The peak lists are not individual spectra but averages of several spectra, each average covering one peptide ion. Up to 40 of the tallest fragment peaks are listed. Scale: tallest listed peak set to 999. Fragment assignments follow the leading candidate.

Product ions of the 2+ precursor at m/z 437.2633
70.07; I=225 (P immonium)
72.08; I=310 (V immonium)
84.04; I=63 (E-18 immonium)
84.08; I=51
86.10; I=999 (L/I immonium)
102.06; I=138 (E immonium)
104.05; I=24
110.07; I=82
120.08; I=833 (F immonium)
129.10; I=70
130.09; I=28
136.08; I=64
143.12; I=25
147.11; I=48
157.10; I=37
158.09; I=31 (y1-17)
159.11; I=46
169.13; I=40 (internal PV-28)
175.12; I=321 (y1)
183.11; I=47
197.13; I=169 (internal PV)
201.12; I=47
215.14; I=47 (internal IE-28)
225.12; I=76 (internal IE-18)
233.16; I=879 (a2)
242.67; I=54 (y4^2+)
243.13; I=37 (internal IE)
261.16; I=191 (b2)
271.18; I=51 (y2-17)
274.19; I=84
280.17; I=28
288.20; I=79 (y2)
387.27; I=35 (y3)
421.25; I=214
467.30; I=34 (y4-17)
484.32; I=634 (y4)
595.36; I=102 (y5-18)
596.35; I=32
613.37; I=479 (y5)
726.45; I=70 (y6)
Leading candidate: FIEPVLR
Estimated confidence: secure, 99%
Modifications: none; Chemical formula: C42H68N10O10; Calculated mass: 872.5120 Da; Explained intensity: 86%; Bond coverage: 6 of 6; Residues the ladder does not order: none

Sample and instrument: Source organism: Escherichia coli. Acquired with HCD fragmentation.